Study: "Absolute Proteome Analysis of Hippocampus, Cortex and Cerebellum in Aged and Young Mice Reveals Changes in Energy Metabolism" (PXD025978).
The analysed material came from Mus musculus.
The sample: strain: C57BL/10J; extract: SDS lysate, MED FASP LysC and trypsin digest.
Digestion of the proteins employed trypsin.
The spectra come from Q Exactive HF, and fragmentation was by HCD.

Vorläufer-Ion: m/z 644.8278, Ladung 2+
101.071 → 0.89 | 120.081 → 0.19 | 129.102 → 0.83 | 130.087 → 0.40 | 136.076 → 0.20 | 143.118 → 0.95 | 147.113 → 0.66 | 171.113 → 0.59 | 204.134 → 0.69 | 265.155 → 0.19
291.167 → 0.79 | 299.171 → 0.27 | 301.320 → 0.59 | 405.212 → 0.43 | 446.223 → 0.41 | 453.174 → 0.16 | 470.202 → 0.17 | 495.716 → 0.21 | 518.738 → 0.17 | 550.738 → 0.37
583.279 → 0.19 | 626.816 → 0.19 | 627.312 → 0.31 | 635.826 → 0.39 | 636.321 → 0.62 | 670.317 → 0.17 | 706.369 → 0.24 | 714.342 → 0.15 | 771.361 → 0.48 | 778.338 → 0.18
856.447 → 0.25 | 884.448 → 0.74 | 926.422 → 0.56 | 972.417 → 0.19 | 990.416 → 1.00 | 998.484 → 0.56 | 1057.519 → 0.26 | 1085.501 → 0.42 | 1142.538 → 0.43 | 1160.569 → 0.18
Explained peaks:
| m/z | ion |
|---|---|
| 101.071 | immonium Q |
| 129.102 | y1-H2O |
| 130.087 | y1-NH3 |
| 147.113 | y1 |
| 204.134 | y2 |
| 291.167 | y3 |
| 405.212 | y4 |
| 453.174 | b4-NH3 |
| 470.202 | b4 |
| 583.279 | b5 |
| 635.826 | parent-H2O 2+ |
| 636.321 | parent-NH3 2+ |
| 670.317 | b6 |
| 706.369 | y7 |
| 771.361 | b7 |
| 856.447 | a8 |
| 884.448 | b8 |
| 998.484 | b9 |
| 1085.501 | b10 |
| 1142.538 | b11 |
| 1160.569 | y11-NH3 |
Peptide call: [Gln->pyro-Glu]-QSRDISTLNSGK, very strong, 99%
Elemental formula: C52H89N17O21 | Theoretical neutral mass: 1287.6419 Da | Mass error: -0.7 ppm | Share of listed intensity explained: 58% | Protein match: Dolichyl-diphosphooligosaccharide--protein glycosyltransferase subunit 1 (Rpn1, Q91YQ5) | Position in protein: 506-517 | Species: Mus musculus